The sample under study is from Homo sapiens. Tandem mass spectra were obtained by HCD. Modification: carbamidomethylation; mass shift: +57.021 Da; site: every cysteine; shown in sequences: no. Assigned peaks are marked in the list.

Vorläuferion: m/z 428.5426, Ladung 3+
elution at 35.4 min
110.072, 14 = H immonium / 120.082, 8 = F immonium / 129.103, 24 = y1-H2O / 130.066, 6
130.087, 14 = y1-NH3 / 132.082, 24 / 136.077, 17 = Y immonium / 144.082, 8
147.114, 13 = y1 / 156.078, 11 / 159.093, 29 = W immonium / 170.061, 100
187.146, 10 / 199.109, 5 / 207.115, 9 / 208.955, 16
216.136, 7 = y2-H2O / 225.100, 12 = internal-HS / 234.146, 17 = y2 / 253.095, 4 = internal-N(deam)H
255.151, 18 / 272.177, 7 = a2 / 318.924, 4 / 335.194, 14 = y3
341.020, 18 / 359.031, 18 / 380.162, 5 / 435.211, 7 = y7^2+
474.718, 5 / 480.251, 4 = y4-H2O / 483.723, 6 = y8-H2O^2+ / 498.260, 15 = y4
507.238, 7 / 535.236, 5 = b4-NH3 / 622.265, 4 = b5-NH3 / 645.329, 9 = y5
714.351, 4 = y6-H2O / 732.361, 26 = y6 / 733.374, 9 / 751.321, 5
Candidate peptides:
  WIN(deam)HSFYTSK, very strong, 99%
Elemental formula: C61H82N14O17 | Error: +6.0 ppm | Bond coverage: 7 of 9 | Organism: Homo sapiens | Measured neutral mass: 1282.606 Da